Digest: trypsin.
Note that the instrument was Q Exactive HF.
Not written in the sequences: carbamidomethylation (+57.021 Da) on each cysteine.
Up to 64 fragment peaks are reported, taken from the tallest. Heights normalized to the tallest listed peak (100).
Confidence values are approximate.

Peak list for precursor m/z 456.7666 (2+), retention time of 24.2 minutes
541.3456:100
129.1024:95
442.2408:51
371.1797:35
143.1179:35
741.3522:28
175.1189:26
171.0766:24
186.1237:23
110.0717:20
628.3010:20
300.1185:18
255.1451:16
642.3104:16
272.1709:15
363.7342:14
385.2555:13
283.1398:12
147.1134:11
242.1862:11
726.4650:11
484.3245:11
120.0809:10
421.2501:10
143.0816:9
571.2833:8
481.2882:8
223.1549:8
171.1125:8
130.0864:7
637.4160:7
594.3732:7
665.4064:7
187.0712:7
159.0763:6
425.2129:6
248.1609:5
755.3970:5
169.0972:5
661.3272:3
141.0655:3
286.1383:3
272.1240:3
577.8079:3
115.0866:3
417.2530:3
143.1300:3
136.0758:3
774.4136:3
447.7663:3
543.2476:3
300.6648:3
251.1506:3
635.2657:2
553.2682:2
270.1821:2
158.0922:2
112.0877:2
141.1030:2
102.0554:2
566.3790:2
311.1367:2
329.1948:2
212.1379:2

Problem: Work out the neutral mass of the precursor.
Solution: Mass (neutral) 911.519 Da, computed as (m/z − 1.00728) × 2.

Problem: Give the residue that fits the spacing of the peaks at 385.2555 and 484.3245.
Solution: The step is 99.0690; valine (V) has residue mass 99.0684 and matches it.

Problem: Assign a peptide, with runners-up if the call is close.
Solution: ADGKGVLPR
Assignment confidence: 0.99

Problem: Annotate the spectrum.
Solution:
| m/z | ion |
|---|---|
| 112.0877 | R-NH3 immonium |
| 158.0922 | y1-NH3 |
| 159.0763 | a2 |
| 175.1189 | y1 |
| 187.0712 | b2 |
| 255.1451 | y2-NH3 |
| 270.1821 | internal GVL |
| 272.1709 | y2 |
| 363.7342 | y7²⁺ |
| 385.2555 | y3 |
| 421.2501 | y8²⁺ |
| 447.7663 | prec-H2O²⁺ |
| 484.3245 | y4 |
| 541.3456 | y5 |
| 726.4650 | y7 |

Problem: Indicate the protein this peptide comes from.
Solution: Integrin alpha-V (ITGAV, P06756), residues 511 to 519.

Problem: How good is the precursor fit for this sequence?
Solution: Calculated m/z 456.7667 implies an error of -0.2 ppm.